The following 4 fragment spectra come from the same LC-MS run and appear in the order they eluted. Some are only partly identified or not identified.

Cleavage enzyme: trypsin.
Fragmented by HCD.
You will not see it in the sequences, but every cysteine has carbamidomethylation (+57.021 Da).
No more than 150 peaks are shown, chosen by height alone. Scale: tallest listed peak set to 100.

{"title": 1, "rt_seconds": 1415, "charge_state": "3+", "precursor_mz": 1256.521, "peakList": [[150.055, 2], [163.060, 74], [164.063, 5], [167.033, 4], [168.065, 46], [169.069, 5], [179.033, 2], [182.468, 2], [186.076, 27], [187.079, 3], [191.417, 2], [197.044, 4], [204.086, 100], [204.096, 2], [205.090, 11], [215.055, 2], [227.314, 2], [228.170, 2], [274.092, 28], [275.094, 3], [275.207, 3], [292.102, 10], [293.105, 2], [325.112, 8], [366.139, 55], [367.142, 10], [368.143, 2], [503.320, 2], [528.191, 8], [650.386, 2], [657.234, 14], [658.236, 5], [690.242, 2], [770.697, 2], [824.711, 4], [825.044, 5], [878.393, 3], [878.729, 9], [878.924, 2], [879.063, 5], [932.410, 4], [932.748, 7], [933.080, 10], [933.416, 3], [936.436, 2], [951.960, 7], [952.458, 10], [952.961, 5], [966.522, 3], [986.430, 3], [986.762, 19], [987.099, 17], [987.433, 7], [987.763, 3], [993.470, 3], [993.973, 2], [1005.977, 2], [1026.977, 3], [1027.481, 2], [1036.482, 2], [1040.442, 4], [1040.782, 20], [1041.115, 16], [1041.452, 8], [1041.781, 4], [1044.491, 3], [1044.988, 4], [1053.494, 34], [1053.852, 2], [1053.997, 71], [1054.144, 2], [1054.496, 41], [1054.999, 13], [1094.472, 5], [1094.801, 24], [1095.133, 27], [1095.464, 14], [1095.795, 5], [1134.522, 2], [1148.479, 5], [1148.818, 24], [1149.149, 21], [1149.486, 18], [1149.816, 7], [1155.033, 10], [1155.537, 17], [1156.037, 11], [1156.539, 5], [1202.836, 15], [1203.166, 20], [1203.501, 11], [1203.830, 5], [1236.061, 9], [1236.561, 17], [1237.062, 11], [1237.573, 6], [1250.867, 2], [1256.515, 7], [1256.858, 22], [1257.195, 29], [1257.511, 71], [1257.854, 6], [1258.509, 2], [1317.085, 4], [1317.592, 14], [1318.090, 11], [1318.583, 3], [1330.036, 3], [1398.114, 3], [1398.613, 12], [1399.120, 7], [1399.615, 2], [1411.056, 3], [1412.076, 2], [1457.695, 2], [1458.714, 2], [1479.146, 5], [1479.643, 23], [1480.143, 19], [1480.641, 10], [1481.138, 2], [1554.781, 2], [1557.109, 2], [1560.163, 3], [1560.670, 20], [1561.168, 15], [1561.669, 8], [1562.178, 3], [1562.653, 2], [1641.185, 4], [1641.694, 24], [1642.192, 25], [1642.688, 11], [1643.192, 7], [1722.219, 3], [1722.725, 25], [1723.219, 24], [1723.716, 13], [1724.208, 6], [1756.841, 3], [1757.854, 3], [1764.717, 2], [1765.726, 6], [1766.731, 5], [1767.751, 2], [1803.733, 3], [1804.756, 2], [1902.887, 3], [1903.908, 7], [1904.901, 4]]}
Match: FSDGLESNSSTQFEVKK with an N-glycan of about 1865 Da, composition not settled, very likely
Neutral mass: 3766.541 Da
Interpreted peaks:
275.207	y2
503.320	y4
650.386	y5
966.522	y8
168.065	oxonium HexNAc-2H2O
186.076	oxonium HexNAc-H2O
204.086	oxonium HexNAc
366.139	oxonium HexHexNAc
528.191	oxonium Hex2HexNAc
878.393	Y4^3+
932.410	Y5^3+
951.960	Y0^2+
1053.494	Y1^2+
1155.033	Y2^2+
1236.061	Y3^2+
1317.085	Y4^2+
1398.114	Y5^2+
1902.887	Y0
1256.515	parent^3+
169.069	oxonium HexNAc-2H2O isotope
187.079	oxonium HexNAc-H2O isotope
205.090	oxonium HexNAc isotope
367.142	oxonium HexHexNAc isotope
368.143	oxonium HexHexNAc 2nd isotope
878.729	Y4^3+ isotope
879.063	Y4^3+ 2nd isotope
932.748	Y5^3+ isotope
933.080	Y5^3+ 2nd isotope
933.416	Y5^3+ 3rd isotope
952.458	Y0^2+ isotope
952.961	Y0^2+ 2nd isotope
1053.997	Y1^2+ isotope
1054.496	Y1^2+ 2nd isotope
1054.999	Y1^2+ 3rd isotope
1155.537	Y2^2+ isotope
1156.037	Y2^2+ 2nd isotope
1156.539	Y2^2+ 3rd isotope
1236.561	Y3^2+ isotope
1237.062	Y3^2+ 2nd isotope
1237.573	Y3^2+ 3rd isotope
1256.858	parent^3+ isotope
1257.195	parent^3+ 2nd isotope

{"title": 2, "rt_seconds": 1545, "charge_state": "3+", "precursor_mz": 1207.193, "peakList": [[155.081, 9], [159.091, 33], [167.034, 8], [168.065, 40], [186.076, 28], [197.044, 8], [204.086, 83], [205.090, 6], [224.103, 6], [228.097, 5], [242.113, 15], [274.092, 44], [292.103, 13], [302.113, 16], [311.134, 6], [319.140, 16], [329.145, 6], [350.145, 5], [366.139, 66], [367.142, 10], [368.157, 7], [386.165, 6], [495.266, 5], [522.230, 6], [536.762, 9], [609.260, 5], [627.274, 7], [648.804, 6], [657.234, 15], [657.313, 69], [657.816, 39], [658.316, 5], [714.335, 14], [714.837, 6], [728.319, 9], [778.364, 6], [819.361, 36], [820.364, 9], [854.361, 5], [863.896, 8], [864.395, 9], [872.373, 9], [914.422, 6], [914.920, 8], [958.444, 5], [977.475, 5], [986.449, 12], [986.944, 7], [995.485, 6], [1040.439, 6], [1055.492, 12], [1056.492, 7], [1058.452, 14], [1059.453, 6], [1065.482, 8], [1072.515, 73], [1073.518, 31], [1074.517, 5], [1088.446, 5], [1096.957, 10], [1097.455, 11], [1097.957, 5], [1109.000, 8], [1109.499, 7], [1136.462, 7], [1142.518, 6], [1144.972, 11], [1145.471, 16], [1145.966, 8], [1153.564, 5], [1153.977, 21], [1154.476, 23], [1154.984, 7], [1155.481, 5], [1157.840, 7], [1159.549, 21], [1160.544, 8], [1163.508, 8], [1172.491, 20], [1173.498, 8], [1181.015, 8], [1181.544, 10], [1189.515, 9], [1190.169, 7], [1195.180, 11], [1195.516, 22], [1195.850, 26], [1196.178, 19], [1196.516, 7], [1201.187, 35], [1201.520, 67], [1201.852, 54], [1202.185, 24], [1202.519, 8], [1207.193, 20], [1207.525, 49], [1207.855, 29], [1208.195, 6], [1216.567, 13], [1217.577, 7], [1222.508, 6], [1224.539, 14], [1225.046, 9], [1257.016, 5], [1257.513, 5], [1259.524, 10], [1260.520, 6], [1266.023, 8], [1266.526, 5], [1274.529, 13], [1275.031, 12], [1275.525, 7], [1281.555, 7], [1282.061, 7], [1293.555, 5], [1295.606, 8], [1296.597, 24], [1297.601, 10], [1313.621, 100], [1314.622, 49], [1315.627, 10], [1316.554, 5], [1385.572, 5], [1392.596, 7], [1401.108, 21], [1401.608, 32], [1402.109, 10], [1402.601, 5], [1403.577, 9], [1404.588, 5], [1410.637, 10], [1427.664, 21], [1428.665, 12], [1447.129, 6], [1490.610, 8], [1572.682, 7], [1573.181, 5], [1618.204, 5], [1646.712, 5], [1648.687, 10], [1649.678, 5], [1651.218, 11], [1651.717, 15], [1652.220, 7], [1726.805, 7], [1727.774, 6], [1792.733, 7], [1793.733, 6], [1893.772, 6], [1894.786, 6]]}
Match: unknown
Neutral mass: 3618.557 Da

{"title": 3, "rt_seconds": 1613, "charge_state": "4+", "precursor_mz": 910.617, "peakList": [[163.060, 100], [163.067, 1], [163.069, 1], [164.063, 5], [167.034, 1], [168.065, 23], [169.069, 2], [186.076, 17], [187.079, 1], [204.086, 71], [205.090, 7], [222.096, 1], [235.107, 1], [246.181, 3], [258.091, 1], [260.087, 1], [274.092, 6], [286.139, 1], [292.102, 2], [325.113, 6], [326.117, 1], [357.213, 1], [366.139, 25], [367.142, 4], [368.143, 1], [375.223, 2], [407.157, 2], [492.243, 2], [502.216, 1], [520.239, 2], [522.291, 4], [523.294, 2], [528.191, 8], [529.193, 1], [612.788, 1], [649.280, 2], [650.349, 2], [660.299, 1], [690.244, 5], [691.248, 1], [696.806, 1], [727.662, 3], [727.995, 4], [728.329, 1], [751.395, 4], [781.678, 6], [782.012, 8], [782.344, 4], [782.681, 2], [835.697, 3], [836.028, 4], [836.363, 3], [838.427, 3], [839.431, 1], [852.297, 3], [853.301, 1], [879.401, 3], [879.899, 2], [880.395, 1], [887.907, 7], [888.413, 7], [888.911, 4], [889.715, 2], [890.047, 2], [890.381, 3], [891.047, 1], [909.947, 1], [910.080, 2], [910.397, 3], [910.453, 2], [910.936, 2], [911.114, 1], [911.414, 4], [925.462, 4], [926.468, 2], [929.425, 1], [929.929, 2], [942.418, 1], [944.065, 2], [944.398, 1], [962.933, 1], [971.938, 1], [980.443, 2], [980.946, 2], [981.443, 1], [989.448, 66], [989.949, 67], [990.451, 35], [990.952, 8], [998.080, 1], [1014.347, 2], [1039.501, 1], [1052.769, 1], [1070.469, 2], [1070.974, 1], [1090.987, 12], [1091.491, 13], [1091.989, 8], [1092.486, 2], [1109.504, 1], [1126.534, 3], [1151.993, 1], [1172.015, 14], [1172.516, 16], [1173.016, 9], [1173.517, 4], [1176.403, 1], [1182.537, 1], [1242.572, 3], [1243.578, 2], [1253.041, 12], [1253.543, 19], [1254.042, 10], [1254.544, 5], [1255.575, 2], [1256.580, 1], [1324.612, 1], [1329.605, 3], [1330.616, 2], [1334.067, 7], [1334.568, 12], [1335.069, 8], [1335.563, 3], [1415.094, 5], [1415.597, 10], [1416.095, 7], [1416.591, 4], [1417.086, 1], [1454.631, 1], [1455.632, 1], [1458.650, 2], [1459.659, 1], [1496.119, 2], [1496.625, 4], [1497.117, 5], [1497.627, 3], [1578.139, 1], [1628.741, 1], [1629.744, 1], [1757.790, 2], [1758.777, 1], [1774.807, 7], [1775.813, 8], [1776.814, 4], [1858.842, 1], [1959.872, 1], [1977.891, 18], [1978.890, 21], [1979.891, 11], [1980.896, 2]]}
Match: FSDGLESNSSTQFEVK carrying about 1865 Da of N-glycan of unsettled composition, very likely
Neutral mass: 3638.439 Da
Interpreted peaks:
246.181	y2
375.223	y3
522.291	y4
650.349	y5
751.395	y6
838.427	y7
925.462	y8
1039.501	y9
1126.534	y10
1255.575	y11
407.157	b4
520.239	b5
649.280	b6
357.213	y3-18
1109.504	y10-17
492.243	a5
168.065	oxonium HexNAc-2H2O
186.076	oxonium HexNAc-H2O
204.086	oxonium HexNAc
366.139	oxonium HexHexNAc
528.191	oxonium Hex2HexNAc
727.662	Y2^3+
781.678	Y3^3+
835.697	Y4^3+
887.907	Y0^2+
889.715	Y5^3+
989.448	Y1^2+
1090.987	Y2^2+
1172.015	Y3^2+
1253.041	Y4^2+
1334.067	Y5^2+
1774.807	Y0
1977.891	Y1
260.087	internal SDG
286.139	internal DGL
169.069	oxonium HexNAc-2H2O isotope
187.079	oxonium HexNAc-H2O isotope
205.090	oxonium HexNAc isotope
367.142	oxonium HexHexNAc isotope
368.143	oxonium HexHexNAc 2nd isotope
523.294	y4 isotope
529.193	oxonium Hex2HexNAc isotope
727.995	Y2^3+ isotope
728.329	Y2^3+ 2nd isotope
782.012	Y3^3+ isotope
782.344	Y3^3+ 2nd isotope
782.681	Y3^3+ 3rd isotope
836.028	Y4^3+ isotope
836.363	Y4^3+ 2nd isotope
839.431	y7 isotope
888.413	Y0^2+ isotope
888.911	Y0^2+ 2nd isotope
890.047	Y5^3+ isotope
890.381	Y5^3+ 2nd isotope
926.468	y8 isotope
989.949	Y1^2+ isotope
990.451	Y1^2+ 2nd isotope
990.952	Y1^2+ 3rd isotope
1091.491	Y2^2+ isotope
1091.989	Y2^2+ 2nd isotope
1092.486	Y2^2+ 3rd isotope
1172.516	Y3^2+ isotope
1173.016	Y3^2+ 2nd isotope
1173.517	Y3^2+ 3rd isotope
1253.543	Y4^2+ isotope
1254.042	Y4^2+ 2nd isotope
1254.544	Y4^2+ 3rd isotope
1256.580	y11 isotope
1334.568	Y5^2+ isotope
1335.069	Y5^2+ 2nd isotope
1335.563	Y5^2+ 3rd isotope
1775.813	Y0 isotope
1776.814	Y0 2nd isotope
1978.890	Y1 isotope
1979.891	Y1 2nd isotope
1980.896	Y1 3rd isotope

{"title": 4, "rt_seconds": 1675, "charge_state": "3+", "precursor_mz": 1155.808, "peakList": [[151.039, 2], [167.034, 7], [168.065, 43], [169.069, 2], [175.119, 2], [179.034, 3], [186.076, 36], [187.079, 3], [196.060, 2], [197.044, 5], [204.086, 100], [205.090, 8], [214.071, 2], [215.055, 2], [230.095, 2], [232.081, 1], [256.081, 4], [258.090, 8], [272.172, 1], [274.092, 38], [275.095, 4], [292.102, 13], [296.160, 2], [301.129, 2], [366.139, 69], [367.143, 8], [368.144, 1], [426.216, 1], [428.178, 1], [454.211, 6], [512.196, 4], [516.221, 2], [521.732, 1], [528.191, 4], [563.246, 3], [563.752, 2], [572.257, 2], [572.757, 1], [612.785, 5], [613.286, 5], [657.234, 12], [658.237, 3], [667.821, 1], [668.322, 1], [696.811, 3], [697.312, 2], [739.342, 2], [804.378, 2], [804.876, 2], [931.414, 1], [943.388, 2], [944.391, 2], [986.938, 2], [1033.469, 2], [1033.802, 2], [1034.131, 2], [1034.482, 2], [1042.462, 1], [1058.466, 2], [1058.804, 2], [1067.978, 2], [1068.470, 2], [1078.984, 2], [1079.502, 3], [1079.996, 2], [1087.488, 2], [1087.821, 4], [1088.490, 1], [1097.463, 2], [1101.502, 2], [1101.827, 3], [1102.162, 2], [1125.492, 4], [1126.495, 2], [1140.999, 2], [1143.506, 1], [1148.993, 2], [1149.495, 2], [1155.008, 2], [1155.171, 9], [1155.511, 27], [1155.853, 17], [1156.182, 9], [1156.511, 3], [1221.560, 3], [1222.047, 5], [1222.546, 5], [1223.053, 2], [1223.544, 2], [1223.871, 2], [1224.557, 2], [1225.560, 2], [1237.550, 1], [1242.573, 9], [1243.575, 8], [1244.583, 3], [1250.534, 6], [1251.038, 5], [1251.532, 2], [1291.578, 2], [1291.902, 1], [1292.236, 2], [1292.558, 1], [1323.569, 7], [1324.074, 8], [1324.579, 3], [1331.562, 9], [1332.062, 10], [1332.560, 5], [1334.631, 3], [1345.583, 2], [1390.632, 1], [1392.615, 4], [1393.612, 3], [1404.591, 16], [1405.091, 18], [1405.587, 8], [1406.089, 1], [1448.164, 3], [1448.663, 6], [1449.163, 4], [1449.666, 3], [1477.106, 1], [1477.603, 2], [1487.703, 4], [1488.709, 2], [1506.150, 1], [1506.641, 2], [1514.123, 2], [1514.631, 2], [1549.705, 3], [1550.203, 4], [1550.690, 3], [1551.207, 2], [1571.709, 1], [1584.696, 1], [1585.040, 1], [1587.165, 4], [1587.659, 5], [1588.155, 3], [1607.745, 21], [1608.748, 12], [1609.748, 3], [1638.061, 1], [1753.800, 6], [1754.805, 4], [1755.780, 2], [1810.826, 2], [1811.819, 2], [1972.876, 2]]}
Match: EPAEENLCVTSR with an N-glycan of about 2061 Da, composition not settled, very likely
Neutral mass: 3464.402 Da
Interpreted peaks:
175.119	y1
943.388	b8
1042.462	b9
1143.506	b10
1125.492	b10-18
168.065	oxonium HexNAc-2H2O
186.076	oxonium HexNAc-H2O
204.086	oxonium HexNAc
366.139	oxonium HexHexNAc
512.196	oxonium HexHexNAcFuc
528.191	oxonium Hex2HexNAc
804.378	Y1^2+
986.938	Y3^2+
1067.978	Y4^2+
1148.993	Y5^2+
1607.745	Y1
1753.800	Y1+Fuc
1810.826	Y2
1972.876	Y3
169.069	oxonium HexNAc-2H2O isotope
187.079	oxonium HexNAc-H2O isotope
205.090	oxonium HexNAc isotope
367.143	oxonium HexHexNAc isotope
368.144	oxonium HexHexNAc 2nd isotope
804.876	Y1^2+ isotope
944.391	b8 isotope
1126.495	b10-18 isotope
1149.495	Y5^2+ isotope
1608.748	Y1 isotope
1609.748	Y1 2nd isotope
1754.805	Y1+Fuc isotope
1811.819	Y2 isotope